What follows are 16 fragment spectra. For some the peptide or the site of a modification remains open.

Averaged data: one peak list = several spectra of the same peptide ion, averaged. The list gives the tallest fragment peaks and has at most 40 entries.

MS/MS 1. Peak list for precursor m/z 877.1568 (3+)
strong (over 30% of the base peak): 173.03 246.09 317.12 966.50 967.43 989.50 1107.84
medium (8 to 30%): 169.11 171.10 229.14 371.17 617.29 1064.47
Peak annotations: 617.29 = y6; 989.50 = y9 +PFQ; 229.14 = y2-NH3; 246.09 = y2 or b3; 317.12 = b4 or y3; 1107.84 = y21 2+ or b22 2+
Candidate peptides:
- SGTAVVTPLQSSVVVSKPFQSNVAVK - 0.60

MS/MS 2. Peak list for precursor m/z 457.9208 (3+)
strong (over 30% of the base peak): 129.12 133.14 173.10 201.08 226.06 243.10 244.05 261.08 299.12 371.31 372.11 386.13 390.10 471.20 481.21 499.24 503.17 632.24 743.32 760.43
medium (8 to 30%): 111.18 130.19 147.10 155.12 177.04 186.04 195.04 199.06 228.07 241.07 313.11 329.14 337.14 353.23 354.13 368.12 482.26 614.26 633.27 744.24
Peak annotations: 147.10 = y1 +K; 261.08 = y2 +N; 390.10 = y3 +E; 503.17 = y4 +L; 632.24 = y5 +E; 760.43 = y6 +Q; 201.08 = b2 +TV; 329.14 = b3 +Q; 386.13 = b4 +G; 499.24 = b5 +L; 129.12 = y1-H2O; 243.10 = y2-H2O; 614.26 = y5-H2O; 368.12 = b4-H2O; 481.21 = b5-H2O; 173.10 = a2; 633.27 = y5 M+1
Candidate peptides:
- TVQGLIQELENK - 0.99

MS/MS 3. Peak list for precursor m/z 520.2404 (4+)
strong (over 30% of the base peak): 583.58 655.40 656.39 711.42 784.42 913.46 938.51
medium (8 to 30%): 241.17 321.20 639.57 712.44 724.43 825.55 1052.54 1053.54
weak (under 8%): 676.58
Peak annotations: 655.40 = y5; 784.42 = y6 +E; 913.46 = y7 +E; 711.42 = b6; 938.51 = b8 +LN; 1052.54 = b9 +N; 583.58 = b10 2+ +L; 321.20 = y2-NH3; 825.55 = y13-H2O 2+; 656.39 = y5 M+1; 1053.54 = b9 M+1
Candidate peptides:
- SSHVHYLNNLEEDAMYR - 0.90

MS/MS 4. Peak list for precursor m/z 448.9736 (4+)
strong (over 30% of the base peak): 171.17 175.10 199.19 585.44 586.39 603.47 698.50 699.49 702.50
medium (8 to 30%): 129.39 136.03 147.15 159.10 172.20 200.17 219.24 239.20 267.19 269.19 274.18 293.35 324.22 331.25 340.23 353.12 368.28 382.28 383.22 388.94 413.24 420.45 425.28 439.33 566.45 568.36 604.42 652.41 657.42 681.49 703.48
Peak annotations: 175.10 = y1 +R; 274.18 = y2 +V; 331.25 = y3 +G; 603.47 = y6 +GNT; 702.50 = y7 +V; 420.45 = y8 2+ +H; 425.28 = b3 +TWH; 681.49 = b12 2+; 159.10 = imm W; 604.42 = y6 M+1; 703.48 = y7 M+1
Candidate peptides:
- TWHEDLATHVGNTGVR - 0.99

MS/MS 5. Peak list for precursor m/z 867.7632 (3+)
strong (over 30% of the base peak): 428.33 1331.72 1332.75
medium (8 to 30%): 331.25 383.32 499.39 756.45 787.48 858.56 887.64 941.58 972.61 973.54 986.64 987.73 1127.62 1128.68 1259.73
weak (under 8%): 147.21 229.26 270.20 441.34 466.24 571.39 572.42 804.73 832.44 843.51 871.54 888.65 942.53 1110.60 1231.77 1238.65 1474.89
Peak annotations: 147.21 = y1 +K; 331.25 = y3 +PS; 428.33 = y4 +P; 756.45 = y7 +DVN; 941.58 = y9 +AN; 1127.62 = y11 +GE; 270.20 = b2 +RL; 383.32 = b3 +I; 571.39 = b5 +TS; 887.64 = b8 +SQT; 986.64 = b9 +V; 1259.73 = b12 +DSA; 1474.89 = b14 +SQ; 1238.65 = y12-NH3; 1231.77 = a12; 888.65 = b8 M+1; 942.53 = y9 M+1; 987.73 = b9 M+1; 1128.68 = y11 M+1
Candidate peptides:
- RLITSSQTVDSASQGEANDVNPPSK - 0.99

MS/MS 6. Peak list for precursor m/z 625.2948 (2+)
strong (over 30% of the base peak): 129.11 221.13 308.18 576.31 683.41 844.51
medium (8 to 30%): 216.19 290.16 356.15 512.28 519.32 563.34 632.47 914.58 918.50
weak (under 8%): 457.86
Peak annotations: 519.32 = y5; 632.47 = y6 +L; 844.51 = y8 +PD; 129.11 = y1-H2O; 216.19 = y2-H2O; 914.58 = y9-NH3; 221.13 = b2-H3PO4; 308.18 = b3-H3PO4; 918.50 = b9-H3PO4; 576.31 = precursor-H3PO4 2+
Candidate peptides:
- T(ph)HSPDLSVVSK - 0.85
- THS(ph)PDLSVVSK - 0.15
The fragments leave the site open.

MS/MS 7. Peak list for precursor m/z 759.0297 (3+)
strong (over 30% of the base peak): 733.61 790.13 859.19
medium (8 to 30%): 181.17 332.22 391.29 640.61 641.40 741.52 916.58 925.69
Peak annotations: 640.61 = b11 2+; 733.61 = b13 2+ +EG; 790.13 = b14 2+ +L; 925.69 = b17 2+ +SSP; 391.29 = b3-NH3; 916.58 = b17-H2O 2+
Candidate peptides:
- RHNPPHPMAIQEGLSSPM(ox)PY - 0.50
- RHNPPHPM(ox)AIQEGLSSPMPY - 0.10
The fragments leave the site open.

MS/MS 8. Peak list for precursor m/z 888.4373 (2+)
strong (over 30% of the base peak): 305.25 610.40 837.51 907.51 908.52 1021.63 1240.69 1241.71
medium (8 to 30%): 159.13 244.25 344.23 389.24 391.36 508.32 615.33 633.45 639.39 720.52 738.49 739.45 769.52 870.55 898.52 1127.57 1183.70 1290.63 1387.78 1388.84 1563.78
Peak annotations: 305.25 = y3 +TGK; 610.40 = y6 +YAA; 739.45 = y7 +E; 907.51 = y9 +AP; 1183.70 = y11 +YL; 1240.69 = y12 +G; 1387.78 = y13 +F; 389.24 = b4; 738.49 = b7-H2O; 508.32 = a5; 908.52 = y9 M+1; 1241.71 = y12 M+1; 1388.84 = y13 M+1
Candidate peptides:
- VMGTFGYLAPEYAATGK - 0.90

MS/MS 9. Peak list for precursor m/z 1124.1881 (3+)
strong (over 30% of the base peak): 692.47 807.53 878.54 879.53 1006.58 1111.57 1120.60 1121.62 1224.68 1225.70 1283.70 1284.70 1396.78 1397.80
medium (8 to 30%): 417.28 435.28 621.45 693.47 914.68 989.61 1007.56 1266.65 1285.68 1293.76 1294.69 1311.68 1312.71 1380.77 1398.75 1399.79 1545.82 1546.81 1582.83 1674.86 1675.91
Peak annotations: 621.45 = y5; 692.47 = y6 +A; 807.53 = y7 +D; 878.54 = y8 +A; 1006.58 = y9 +Q; 1120.60 = y10 +N; 1283.70 = y11 +Y; 1396.78 = y12 +I; 1582.83 = y14 +GE; 1111.57 = b9; 1224.68 = b10 +I; 1311.68 = b11 +S; 1545.82 = b13 +SF; 1674.86 = b14 +E; 989.61 = y9-NH3; 1266.65 = y11-NH3; 417.28 = b4-H2O; 1293.76 = b11-H2O; 1294.69 = b11-NH3; 1380.77 = b12-H2O; 914.68 = b16-H2O 2+; 435.28 = b4 or y3; 693.47 = y6 M+1; 879.53 = y8 M+1; 1007.56 = y9 M+1; 1121.62 = y10 M+1; 1225.70 = b10 M+1; 1284.70 = y11 M+1; 1312.71 = b11 M+1; 1397.80 = y12 M+1; 1546.81 = b13 M+1; 1675.91 = b14 M+1
Candidate peptides:
- SPYSLYREDISSFENGEIYNQADAEGFIR - 0.99

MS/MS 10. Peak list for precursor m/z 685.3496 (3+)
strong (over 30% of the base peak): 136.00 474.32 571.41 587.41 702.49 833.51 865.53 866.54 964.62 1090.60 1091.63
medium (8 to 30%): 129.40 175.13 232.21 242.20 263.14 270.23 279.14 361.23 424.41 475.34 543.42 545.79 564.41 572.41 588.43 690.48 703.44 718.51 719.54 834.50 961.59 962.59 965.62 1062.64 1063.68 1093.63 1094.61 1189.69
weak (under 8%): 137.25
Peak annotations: 175.13 = y1 +R; 232.21 = y2 +G; 361.23 = y3 +E; 474.32 = y4 +L; 587.41 = y5 +I; 702.49 = y6 +D; 865.53 = y7 +Y; 964.62 = y8 +V; 1093.63 = y9 +E; 270.23 = b2 +RL; 424.41 = b4 +PG; 571.41 = b5 +F; 718.51 = b6 +F; 833.51 = b7 +D; 961.59 = b8 +Q; 1090.60 = b9 +E; 545.79 = b9 2+; 1189.69 = b10 +V; 242.20 = a2; 543.42 = a5; 690.48 = a6; 136.00 = imm Y; 475.34 = y4 M+1; 572.41 = b5 M+1; 588.43 = y5 M+1; 703.44 = y6 M+1; 719.54 = b6 M+1; 834.50 = b7 M+1; 866.54 = y7 M+1; 962.59 = b8 M+1; 965.62 = y8 M+1; 1091.63 = b9 M+1; 1094.61 = y9 M+1
Candidate peptides:
- RLPGFFDQEVYDILEGR - 0.99

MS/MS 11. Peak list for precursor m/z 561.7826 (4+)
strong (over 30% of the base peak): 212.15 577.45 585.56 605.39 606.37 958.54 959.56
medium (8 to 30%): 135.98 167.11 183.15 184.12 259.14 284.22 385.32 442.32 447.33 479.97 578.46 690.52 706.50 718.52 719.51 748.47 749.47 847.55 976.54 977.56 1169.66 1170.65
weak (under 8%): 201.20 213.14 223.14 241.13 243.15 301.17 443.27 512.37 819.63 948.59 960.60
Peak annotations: 284.22 = y2 +HK; 447.33 = y3 +Y; 748.47 = y5 +WD; 958.54 = y7 +PI; 1169.66 = y9 +PN; 585.56 = y9 2+; 385.32 = b3 +RID; 442.32 = b4 +G; 605.39 = b5 +Y; 718.52 = b6 +I; 847.55 = b7 +E; 976.54 = b8 +E; 819.63 = a7; 948.59 = a8; 479.97 = y7 2+ or b8-H2O 2+; 690.52 = a6 or y11-H2O 2+; 443.27 = b4 M+1; 606.37 = b5 M+1; 719.51 = b6 M+1; 749.47 = y5 M+1; 959.56 = y7 M+1; 977.56 = b8 M+1; 1170.65 = y9 M+1
Candidate peptides:
- RIDGYIEEVPNPIWDYHK - 0.99

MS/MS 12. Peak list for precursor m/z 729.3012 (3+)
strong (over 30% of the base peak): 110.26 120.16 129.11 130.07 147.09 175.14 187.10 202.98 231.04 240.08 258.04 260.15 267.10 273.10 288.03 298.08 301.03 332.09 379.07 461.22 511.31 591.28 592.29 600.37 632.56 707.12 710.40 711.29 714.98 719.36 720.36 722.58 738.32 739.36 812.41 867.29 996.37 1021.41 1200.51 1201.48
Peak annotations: 147.09 = y1 +K; 260.15 = y2 +L; 591.28 = y5 +SED; 738.32 = y6 +F; 867.29 = y7 +E; 996.37 = y8 +E; 231.04 = b2 +TE; 288.03 = b3 +G; 129.11 = y1-H2O; 202.98 = a2; 120.16 = imm F; 592.29 = y5 M+1; 739.36 = y6 M+1
Candidate peptides:
- TEGAEQEGEDGSEEFSEDLK - 0.90

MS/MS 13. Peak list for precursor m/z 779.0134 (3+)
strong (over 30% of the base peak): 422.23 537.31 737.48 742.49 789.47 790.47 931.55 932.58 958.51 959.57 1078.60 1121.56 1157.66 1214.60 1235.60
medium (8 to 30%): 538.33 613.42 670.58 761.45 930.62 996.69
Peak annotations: 422.23 = y3 +SC(cam)R; 537.31 = y4 +D; 737.48 = y6 +TV; 1157.66 = y10; 1214.60 = y11 +G; 613.42 = b6; 742.49 = b7 +E; 958.51 = b9 +SE; 1121.56 = b10 +Y; 1235.60 = b12 +GG; 930.62 = a9; 538.33 = y4 M+1; 959.57 = b9 M+1
Candidate peptides:
- RNGIATESEYGGYEATVDSC(cam)R - 0.90

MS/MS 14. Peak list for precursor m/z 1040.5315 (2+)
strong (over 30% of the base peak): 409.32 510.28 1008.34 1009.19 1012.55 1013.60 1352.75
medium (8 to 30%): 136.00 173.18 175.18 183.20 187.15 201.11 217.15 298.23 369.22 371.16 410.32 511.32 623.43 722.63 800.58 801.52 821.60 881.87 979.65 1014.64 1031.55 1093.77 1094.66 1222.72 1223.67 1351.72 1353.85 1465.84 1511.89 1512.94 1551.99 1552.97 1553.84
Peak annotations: 175.18 = y1 +R; 409.32 = y3 +PH; 623.43 = y5 +LT; 722.63 = y6 +V; 821.60 = y7 +V; 979.65 = y9 +GT; 1094.66 = y10 +N(deam); 1223.67 = y11 +E; 1352.75 = y12 +E; 1465.84 = y13 +L; 217.15 = b2 +SE; 510.28 = y4 or b5-H2O; 1552.97 = y14 or b15-H2O; 1031.55 = precursor-H2O 2+; 410.32 = y3 M+1; 1353.85 = y12 M+1
Candidate peptides:
- SETPISLEEN(deam)GTVVLTPHR - 0.99

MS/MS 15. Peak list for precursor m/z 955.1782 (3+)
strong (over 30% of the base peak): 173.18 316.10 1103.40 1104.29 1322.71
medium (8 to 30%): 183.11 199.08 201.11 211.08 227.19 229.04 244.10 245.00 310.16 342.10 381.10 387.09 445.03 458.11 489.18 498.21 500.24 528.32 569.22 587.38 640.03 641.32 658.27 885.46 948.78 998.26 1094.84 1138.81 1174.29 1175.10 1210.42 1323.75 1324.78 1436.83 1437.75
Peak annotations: 885.46 = y7; 1103.40 = y19 2+; 1210.42 = y22 2+ +AAA; 201.11 = b2 +SL; 316.10 = b3 +D; 445.03 = b4 +E; 587.38 = b6 +AA; 658.27 = b7 +A; 244.10 = y2-H2O; 245.00 = y2-NH3; 342.10 = y3-NH3; 1094.84 = y19-H2O 2+; 183.11 = b2-H2O; 569.22 = b6-H2O; 173.18 = a2; 498.21 = b5-H2O or y4-NH3
Candidate peptides:
- SLDEAAAPLVAFLQNPQ(deam)LVQELRPDK - 0.30
- SLDEAAAPLVAFLQ(deam)NPQLVQELRPDK - 0.30
- SLDEAAAPLVAFLQN(deam)PQLVQELRPDK - 0.25
The fragments leave the site open.

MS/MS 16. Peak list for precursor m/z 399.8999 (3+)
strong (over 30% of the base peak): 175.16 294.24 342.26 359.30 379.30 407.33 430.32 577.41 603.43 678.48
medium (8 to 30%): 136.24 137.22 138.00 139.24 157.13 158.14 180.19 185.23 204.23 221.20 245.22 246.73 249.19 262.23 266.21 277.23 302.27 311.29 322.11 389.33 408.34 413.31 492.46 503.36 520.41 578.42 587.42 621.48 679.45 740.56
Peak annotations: 175.16 = y1 +R; 262.23 = y2 +S; 359.30 = y3 +P; 180.19 = y3 2+; 430.32 = y4 +A; 577.41 = y5 +F; 678.48 = y6 +T; 294.24 = b2 +RH; 407.33 = b3 +I; 204.23 = b3 2+; 520.41 = b4 +I; 621.48 = b5 +T; 311.29 = b5 2+; 245.22 = y2-NH3; 413.31 = y4-NH3; 277.23 = b2-NH3; 389.33 = b3-H2O; 603.43 = b5-H2O; 302.27 = b5-H2O 2+; 266.21 = a2; 379.30 = a3; 492.46 = a4; 503.36 = b4-NH3 or b9-H2O 2+; 408.34 = b3 M+1; 578.42 = y5 M+1; 679.45 = y6 M+1
Candidate peptides:
- RHIITFAPSR - 0.99

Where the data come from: The specimen is from Zea mays. MS/MS fragmentation: HCD. MS2 resolution: low (0.5 m/z tolerance).